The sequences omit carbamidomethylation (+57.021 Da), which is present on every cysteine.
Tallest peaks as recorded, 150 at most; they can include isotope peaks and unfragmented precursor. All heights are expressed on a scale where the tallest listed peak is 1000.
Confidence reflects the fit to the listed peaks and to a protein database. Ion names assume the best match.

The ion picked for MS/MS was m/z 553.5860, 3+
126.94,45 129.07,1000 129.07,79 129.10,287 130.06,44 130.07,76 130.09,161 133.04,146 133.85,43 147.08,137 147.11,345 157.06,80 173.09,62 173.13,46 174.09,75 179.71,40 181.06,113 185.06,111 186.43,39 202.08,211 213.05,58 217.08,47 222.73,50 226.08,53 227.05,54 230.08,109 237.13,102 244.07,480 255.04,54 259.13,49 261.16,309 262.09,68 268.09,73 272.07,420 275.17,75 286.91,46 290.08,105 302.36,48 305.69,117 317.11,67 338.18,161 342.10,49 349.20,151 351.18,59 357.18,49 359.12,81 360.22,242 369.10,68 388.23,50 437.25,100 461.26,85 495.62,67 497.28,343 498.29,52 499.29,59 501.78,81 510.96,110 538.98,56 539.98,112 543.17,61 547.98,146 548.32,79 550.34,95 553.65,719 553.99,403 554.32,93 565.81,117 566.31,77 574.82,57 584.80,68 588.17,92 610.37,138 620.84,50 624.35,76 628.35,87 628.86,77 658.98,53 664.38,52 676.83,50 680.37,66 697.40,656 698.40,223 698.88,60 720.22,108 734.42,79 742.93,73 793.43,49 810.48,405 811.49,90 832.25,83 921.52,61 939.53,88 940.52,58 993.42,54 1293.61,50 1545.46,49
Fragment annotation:
697.40: y6
272.07: b2-H2O
810.48: y7
147.11: y1
497.28: y4
261.16: y2
129.10: y1-H2O
360.22: y3
698.40: y6 13C
202.08: internal SN
338.18: internal SLH
130.09: y1-NH3
349.20: y6^2
133.04: C(cam) immonium
610.37: y5
305.69: y5^2
230.08: internal ND
720.22: b6
290.08: b2
237.13: internal HV
437.25: internal SLHV
588.17: b5-H2O
811.49: y7 13C
939.53: y8
461.26: y8-H2O^2
832.25: b7-NH3
174.09: internal SN-CO
584.80: y10^2
262.09: a2
317.11: internal SND
680.37: y6-NH3
921.52: y8-H2O
351.18: internal HVN
940.52: y8 13C
676.83: y12-NH3^2
357.18: internal NEL
Matches:
  ECSNDNELSLHVNK 99%
Mods: only the fixed ones
Elemental formula: C66H107N21O27S
Theoretical neutral mass: 1657.7366 Da
Intensity explained: 48%
Backbone bonds with an ion: 10 of 13
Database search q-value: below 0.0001
Source protein: Zinc finger protein 268-like isoform X2 (LOC113505527, A0A7E5WV93)
Residues: 669-682
Species: Trichoplusia ni
Observed mass: 1657.736 Da
Order not shown by the fragments: E1-C2, S3-N4, D5-N6

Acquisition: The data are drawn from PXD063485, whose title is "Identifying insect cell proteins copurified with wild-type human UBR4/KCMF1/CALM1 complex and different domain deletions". The sample was taken from Trichoplusia ni. Experimental condition: strain: High Five cells; material: purified recombinant human UBR4/KCMF1/CALM1 complex with copurified insect proteins; extract: HisTrap affinity and size-exclusion purification. Protein cleavage by trypsin. The spectra come from Orbitrap Exploris 480, and fragmentation was by HCD.